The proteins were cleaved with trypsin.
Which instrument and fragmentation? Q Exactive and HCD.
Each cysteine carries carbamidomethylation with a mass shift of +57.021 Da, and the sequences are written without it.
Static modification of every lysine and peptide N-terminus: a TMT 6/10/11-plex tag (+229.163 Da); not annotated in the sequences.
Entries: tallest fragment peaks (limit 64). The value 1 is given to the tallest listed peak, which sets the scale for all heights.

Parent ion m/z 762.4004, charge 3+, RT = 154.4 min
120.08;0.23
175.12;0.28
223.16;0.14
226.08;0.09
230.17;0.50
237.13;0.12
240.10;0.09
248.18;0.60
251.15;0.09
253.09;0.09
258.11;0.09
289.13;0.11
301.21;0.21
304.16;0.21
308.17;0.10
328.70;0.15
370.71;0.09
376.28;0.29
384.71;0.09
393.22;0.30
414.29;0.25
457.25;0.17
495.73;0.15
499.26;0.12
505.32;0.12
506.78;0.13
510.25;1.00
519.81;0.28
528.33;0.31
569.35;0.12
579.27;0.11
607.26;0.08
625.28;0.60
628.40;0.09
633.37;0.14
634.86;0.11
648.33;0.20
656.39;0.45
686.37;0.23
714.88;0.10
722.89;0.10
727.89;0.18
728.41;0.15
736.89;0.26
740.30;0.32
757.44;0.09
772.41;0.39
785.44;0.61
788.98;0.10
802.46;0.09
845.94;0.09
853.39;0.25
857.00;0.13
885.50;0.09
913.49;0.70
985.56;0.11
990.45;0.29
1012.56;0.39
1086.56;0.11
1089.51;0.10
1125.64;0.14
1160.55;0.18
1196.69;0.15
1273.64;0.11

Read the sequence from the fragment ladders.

The precursor has m/z 762.4004 and charge 3+, which gives a neutral mass of 2284.179 Da.

Reading from the C-terminal end, the y series starts at water plus a proton (19.018):
y1 175.12: +156.10 = R
y 510.25: +335.13 = an unread stretch
y 625.28: +115.03 = a gap consistent with D
y 740.30: +115.02 = D
y 853.39: +113.09 = L/I
y 990.45: +137.06 = H
y 1089.51: +99.06 = V
y 1160.55: +71.04 = A
y 1273.64: +113.09 = L/I
Remainder from the last y ion to MH+: 1011.55 = an unread stretch

The b ions, taken from the N-terminus, build up from a proton (1.007):
b1 301.21: +300.20 = A with the terminal +229.16
b2 414.29: +113.08 = L/I
b3 528.33: +114.04 = N
b4 656.39: +128.06 = Q
b5 785.44: +129.05 = E
b6 913.49: +128.05 = Q
b7 1012.56: +99.07 = V
b8 1125.64: +113.08 = L/I
b9 1196.69: +71.05 = A

That gives ALNQEQVLAVHLD{115.03}{335.13}R; these steps do not settle the rest. Leu and Ile weigh the same, so both are written L.

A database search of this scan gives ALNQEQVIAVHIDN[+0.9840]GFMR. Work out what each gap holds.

N[+0.9840] weighs 115.027, for the gap of 115.03.
GFM weighs 335.130, for the gap of 335.13.
The whole peptide comes to 2284.184 Da, against 2284.179 measured.

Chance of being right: 0.99
Fragment ions: imm F (120.08); y1 (175.12); int(HI-28) (223.16); cleaved tag (230.17); int(VH) (237.13); int(QE-18) (240.10); int(HI) (251.15); int(QE) (258.11); y2-17 (289.13); b1 (301.21); int(AVH) (308.17); b2 (414.29); y8^2 (495.73); y4 (510.25); b3 (528.33); y5 (625.28); a4 (628.40); b4 (656.39); y6 (740.30); a5 (757.44); b5 (785.44); y7 (853.39); a6 (885.50); b6 (913.49); y8 (990.45); b7 (1012.56); y9 (1089.51); b8 (1125.64); y10 (1160.55); b9 (1196.69); y11 (1273.64)